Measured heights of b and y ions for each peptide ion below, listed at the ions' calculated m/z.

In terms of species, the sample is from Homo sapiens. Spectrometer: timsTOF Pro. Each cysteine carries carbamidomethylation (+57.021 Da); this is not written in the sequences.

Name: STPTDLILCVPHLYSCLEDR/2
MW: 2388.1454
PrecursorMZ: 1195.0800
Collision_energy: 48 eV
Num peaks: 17
290.146 84 y2
419.188 19 y3
532.273 37 y4
615.298 40 b6
692.303 18 y5
728.383 53 b7
779.335 79 y6
841.467 51 b8
942.399 37 y7
1001.497 47 b9
1055.483 19 y8
1100.566 39 b10
1192.542 47 y9
1197.618 100 b11
1289.594 39 y10
1388.663 18 y11
1447.761 47 b13

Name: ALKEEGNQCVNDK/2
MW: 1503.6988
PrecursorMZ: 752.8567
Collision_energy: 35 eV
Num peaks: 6
376.183 44 y3
442.266 100 b4
628.330 37 b6
877.383 15 y7
934.405 34 y8
1192.490 59 y10

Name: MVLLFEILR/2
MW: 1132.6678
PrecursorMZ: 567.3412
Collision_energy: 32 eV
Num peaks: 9
231.116 62 b2
288.203 85 y2
344.200 43 b3
401.287 73 y3
457.284 10 b4
530.330 75 y4
677.398 94 y5
790.482 73 y6
903.566 100 y7

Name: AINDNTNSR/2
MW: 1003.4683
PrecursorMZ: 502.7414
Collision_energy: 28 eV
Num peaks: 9
262.151 53 y2
299.171 42 b3
376.194 40 y3
414.198 38 b4
477.242 60 y4
591.284 56 y5
629.289 37 b6
706.311 100 y6
820.354 97 y7

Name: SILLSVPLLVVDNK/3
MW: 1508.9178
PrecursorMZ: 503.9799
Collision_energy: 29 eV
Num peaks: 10
261.156 83 y2
314.207 63 b3
376.183 61 y3
427.292 57 b4
449.274 53 y8^2+
475.251 11 y4
574.320 100 y5
687.404 34 y6
800.488 21 y7
897.540 12 y8

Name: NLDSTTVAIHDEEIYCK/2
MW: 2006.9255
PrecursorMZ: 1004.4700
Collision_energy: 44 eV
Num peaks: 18
307.143 68 y2
343.161 42 b3
430.193 44 b4
470.207 100 y3
531.241 63 b5
583.291 54 y4
632.289 27 b6
712.333 42 y5
731.357 63 b7
802.394 43 b8
841.376 41 y6
915.478 31 b9
956.403 11 y7
1093.462 56 y8
1206.546 10 y9
1277.583 38 y10
1376.651 26 y11
1538.733 66 b14

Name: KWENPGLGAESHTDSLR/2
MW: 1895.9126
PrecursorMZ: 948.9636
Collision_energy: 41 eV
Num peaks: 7
375.235 100 y3
490.262 77 y4
558.267 57 b4
728.369 63 y6
815.401 57 y7
944.443 29 y8
1015.480 31 y9